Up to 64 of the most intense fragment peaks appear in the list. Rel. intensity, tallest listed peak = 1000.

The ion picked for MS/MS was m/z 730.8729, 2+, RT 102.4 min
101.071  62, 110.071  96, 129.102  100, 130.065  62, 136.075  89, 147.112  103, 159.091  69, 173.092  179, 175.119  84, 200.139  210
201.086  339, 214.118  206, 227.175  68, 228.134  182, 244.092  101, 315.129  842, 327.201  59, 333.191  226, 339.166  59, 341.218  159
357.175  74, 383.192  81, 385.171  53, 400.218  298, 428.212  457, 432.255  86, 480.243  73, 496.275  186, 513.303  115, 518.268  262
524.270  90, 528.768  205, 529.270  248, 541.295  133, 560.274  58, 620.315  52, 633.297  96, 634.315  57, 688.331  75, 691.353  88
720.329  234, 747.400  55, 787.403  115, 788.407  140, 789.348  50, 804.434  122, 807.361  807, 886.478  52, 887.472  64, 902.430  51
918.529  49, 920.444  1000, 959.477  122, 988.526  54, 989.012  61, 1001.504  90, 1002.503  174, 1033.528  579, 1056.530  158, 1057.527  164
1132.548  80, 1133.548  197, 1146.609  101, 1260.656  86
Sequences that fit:
1. AENLLLSSDGQWK	0.99
Mods: none | Calculated mass: 1459.7307 Da | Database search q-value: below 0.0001 | Residues the ladder does not order: A1-E2, G10-Q11
Fragment assignments: 101.07 = imm. Q | 129.10 = y1-18 | 147.11 = y1 | 159.09 = imm. W | 173.09 = a2 | 200.14 = internal-NL-28 | 201.09 = b2 | 227.18 = internal-LL | 228.13 = internal-NL | 244.09 = internal-EN | 315.13 = b3 | 333.19 = y2 | 339.17 = internal-ENL-18 | 341.22 = internal-NLL | 357.18 = internal-ENL | 400.22 = a4 | 428.21 = b4 | 513.30 = a5 | 518.27 = y4 | 524.27 = b5-17 | 541.30 = b5 | 633.30 = y5 | 720.33 = y6 | 789.35 = y7-18 | 807.36 = y7 | 902.43 = y8-18 | 920.44 = y8 | 1033.53 = y9 | 1146.61 = y10 | 1260.66 = y11
Further peaks fit a co-eluting peptide: GGVIMDVVNAEQAR, 2+, precursor 729.87. Ions: 175.12 = y1 | 214.12 = b3 | 327.20 = b4 | 688.33 = y6 | 787.40 = y7 | 1001.50 = y9

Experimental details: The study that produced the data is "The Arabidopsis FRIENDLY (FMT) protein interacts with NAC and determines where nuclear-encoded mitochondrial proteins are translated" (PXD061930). The sample is from Arabidopsis thaliana. Conditions of this sample: material: seedlings; time: 8 days growth, 6 h biotin labelling; medium: liquid medium; extract: streptavidin-purified biotinylated proteins, on-bead trypsin digest. The protease used was trypsin. Note that the instrument was Q Exactive Plus.